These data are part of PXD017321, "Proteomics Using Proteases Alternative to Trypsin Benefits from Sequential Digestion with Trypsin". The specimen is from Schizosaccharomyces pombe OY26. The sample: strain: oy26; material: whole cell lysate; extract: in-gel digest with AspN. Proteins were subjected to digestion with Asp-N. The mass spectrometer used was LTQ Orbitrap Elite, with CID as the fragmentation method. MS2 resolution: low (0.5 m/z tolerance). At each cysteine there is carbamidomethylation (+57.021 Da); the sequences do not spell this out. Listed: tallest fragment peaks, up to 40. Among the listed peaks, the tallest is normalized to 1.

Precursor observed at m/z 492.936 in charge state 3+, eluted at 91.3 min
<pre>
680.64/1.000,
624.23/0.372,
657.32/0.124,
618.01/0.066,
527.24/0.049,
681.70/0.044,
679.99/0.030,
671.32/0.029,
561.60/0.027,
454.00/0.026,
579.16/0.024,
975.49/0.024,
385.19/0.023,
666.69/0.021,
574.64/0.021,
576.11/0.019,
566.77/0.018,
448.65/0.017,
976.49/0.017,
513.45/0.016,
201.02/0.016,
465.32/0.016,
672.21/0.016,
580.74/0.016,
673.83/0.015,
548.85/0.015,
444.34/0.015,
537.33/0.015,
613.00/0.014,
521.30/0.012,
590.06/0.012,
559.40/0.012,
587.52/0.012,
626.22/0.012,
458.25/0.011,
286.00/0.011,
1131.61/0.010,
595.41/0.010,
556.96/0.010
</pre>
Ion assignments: [(385.19, "b4"), (454.00, "b12^3"), (574.64, "b10^2"), (624.23, "b11^2"), (671.32, "b12-18^2"), (680.64, "b12^2")]
Call: DLGVKEKDFDVLV - confident, 99%
Molecular formula: C67H109N15O22; Theoretical neutral mass: 1475.7872 Da; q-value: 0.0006; Species: Schizosaccharomyces pombe